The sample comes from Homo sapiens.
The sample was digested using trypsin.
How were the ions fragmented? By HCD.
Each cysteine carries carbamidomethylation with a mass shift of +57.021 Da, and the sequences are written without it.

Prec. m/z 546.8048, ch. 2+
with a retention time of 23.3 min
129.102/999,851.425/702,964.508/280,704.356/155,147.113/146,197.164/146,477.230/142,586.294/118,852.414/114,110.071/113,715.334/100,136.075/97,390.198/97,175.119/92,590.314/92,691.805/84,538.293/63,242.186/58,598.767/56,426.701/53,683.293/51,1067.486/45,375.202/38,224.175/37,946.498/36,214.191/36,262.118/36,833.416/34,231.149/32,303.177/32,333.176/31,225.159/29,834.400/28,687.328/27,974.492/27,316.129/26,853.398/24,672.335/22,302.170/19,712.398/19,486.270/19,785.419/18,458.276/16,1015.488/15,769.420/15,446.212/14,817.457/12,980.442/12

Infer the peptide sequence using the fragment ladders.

The precursor has m/z 546.8048 and charge 2+, which gives a neutral mass of 1091.595 Da.

From a start of water plus a proton (19.018), the y ions read from the C-terminal end:
y1 147.113: +128.095 = K
y(n) 333.176: +186.063 = tentatively W, or A + D, or E + G, order unknown
y(n) 390.198: +57.022 = G
y(n) 477.230: +87.032 = S
y(n) 590.314: +113.084 = L/I
y(n) 704.356: +114.042 = N
y(n) 851.425: +147.069 = F
y(n) 964.508: +113.083 = L/I
Mass difference, last y ion to MH+: 128.09 = K

With a proton (1.007) as the starting point, the b ladder from the N-terminus reads:
b2 242.186: +241.179 = tentatively K + L/I, order unknown
b(n) 817.457: +575.271 = an unassigned stretch
b(n) 946.498: +129.041 = E
Beyond the last b ion, up to the whole peptide (MH+, less water): 128.09 = K

Across the two ladders, b 817.457 to the complement of y 333.176: 57.02 = G

Spectrum assigned to KIFNLSGGEK (calc. 1091.598 Da). Note that the steps do not separate L from I.

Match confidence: 99%
Explained peaks:
* 147.113 = y1 +K
* 333.176 = y3 +GE
* 390.198 = y4 +G
* 477.230 = y5 +S
* 590.314 = y6 +L
* 704.356 = y7 +N
* 851.425 = y8 +F
* 964.508 = y9 +I
* 242.186 = b2 +KI
* 817.457 = b8
* 946.498 = b9 +E
* 129.102 = y1-H2O
* 687.328 = y7-NH3
* 833.416 = y8-H2O
* 834.400 = y8-NH3
* 224.175 = b2-H2O
* 225.159 = b2-NH3
* 486.270 = b4-NH3
* 214.191 = a2
* 538.293 = parent-NH3^2+
* 262.118 = int FN
* 375.202 = int IFN